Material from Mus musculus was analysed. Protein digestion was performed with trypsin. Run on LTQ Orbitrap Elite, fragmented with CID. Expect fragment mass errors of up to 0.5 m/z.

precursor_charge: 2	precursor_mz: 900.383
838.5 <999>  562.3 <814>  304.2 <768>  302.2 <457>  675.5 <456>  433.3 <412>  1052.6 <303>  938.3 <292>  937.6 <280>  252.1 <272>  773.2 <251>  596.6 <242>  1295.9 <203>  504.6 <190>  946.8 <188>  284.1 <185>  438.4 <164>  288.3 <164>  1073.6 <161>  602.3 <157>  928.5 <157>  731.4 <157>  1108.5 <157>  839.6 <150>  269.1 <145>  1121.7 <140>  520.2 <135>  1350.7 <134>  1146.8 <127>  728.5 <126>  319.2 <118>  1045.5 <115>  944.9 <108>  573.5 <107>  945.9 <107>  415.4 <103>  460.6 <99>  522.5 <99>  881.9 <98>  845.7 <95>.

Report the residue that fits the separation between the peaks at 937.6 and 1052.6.
The observed gap, 115.0, agrees with the residue mass of aspartate (D), 115.0.

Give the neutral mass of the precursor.
1798.751 Da, where the mass equals 2 times (m/z − 1.00728).

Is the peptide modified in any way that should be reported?
Yep: oxidation on M1.

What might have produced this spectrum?
M(+15.99)GNWNEDVYLEEER [99%]

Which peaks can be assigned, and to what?
304.2 is y2 +ER | 433.3 is y3 +E | 562.3 is y4 +E | 675.5 is y5 +L | 838.5 is y6 +Y | 937.6 is y7 +V | 1052.6 is y8 +D | 319.2 is b3 +M(+15.99)GN | 415.4 is y3-H2O | 302.2 is b3-NH3 | 602.3 is b5-NH3 | 731.4 is b6-NH3 | 1108.5 is b9-NH3 | 1350.7 is b11-NH3 | 839.6 is y6+i

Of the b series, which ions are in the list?
b3.

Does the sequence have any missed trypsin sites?
No missed cleavages.

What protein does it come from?
Cilia- and flagella-associated protein 161 (Cfap161, Q6P8Y0), residues 12 to 25.

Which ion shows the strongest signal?
Ion: y6. m/z: 838.5. Corresponds to the last 6 residues (YLEEER), charge 1+.